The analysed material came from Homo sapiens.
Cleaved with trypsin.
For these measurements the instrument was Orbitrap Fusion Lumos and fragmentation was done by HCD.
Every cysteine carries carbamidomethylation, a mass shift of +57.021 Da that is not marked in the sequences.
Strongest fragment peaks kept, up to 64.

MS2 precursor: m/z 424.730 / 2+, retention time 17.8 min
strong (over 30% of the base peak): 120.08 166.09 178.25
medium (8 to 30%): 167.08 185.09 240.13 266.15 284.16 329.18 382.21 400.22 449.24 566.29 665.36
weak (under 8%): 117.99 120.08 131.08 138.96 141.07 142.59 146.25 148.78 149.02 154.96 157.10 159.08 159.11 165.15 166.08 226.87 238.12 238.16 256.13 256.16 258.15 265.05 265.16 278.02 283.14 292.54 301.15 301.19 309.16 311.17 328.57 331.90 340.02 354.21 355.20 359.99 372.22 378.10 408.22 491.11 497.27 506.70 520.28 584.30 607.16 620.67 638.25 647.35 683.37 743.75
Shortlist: {"GTVAAPSVF": "very high"}
Modified residues: none
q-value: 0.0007
Organism: Homo sapiens
Fragment assignments:
- 120.08: imm F
- 131.08: a_2
- 141.07: b_2-18
- 157.10: PS-28 internal
- 159.08: b_2
- 166.09: y_1
- 167.08: PS-18 internal
- 185.09: PS internal
- 238.12: APS-18 internal
- 240.13: b_3-18
- 256.13: APS internal
- 258.15: b_3
- 265.16: y_2
- 266.15: PSV-18 internal
- 284.16: PSV internal
- 301.19: a_4
- 311.17: b_4-18
- 329.18: b_4
- 355.20: APSV internal
- 372.22: a_5
- 382.21: b_5-18
- 400.22: b_5
- 449.24: y_4
- 497.27: b_6
- 520.28: y_5
- 566.29: b_7-18
- 584.30: b_7
- 665.36: b_8-18
- 683.37: b_8